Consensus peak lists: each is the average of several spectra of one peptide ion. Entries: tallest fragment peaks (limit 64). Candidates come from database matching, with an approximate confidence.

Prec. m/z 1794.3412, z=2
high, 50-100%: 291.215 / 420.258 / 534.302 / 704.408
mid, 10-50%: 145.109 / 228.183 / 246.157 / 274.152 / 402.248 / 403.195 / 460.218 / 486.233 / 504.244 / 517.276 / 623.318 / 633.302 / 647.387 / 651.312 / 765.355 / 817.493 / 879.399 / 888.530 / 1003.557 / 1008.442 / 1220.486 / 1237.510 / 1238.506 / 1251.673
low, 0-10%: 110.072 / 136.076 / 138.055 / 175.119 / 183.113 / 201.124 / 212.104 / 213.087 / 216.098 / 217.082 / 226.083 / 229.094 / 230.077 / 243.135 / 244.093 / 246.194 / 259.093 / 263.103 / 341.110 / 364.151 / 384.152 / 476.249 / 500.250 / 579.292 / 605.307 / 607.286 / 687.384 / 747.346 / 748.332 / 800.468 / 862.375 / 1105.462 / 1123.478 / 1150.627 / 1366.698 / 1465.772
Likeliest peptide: [+144.1021]-EETFNNENDIEGNTEEIVDTFDALGLNEK[+144.1021]
P(correct): 99%
Cleavages seen: 20 of 28 | Order not fixed by the main ion series: N8-D9, I10-I17
Marked peaks:
mz,ion
291.215,y1
704.408,y5
534.302,y3
420.258,y2
486.233,b3-H2O
888.530,y7
504.244,b3
403.195,b2
765.355,b5
274.152,b1
402.248,y2-H2O
817.493,y6
145.109,whole tag
651.312,b4
879.399,b6
647.387,y4
1238.506,b9 M+1
1237.510,b9
1220.486,b9-NH3
633.302,b4-H2O
623.318,a4
1008.442,b7
246.157,a1
1003.557,y8
517.276,y3-NH3
1251.673,y10
862.375,b6-NH3
476.249,a3
748.332,b5-NH3
1366.698,y11
687.384,y5-NH3
244.093,internal NE
1150.627,y9
229.094,internal NN
1105.462,b8-NH3
364.151,internal DTF
216.098,internal NT
747.346,b5-H2O
1465.772,y12
259.093,internal EE
230.077,internal ND
226.083,internal NE-H2O
800.468,y6-NH3
217.082,internal DT
263.103,internal FD
243.135,internal IE

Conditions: Species sampled: Plasmodium falciparum. The fragments were produced by HCD.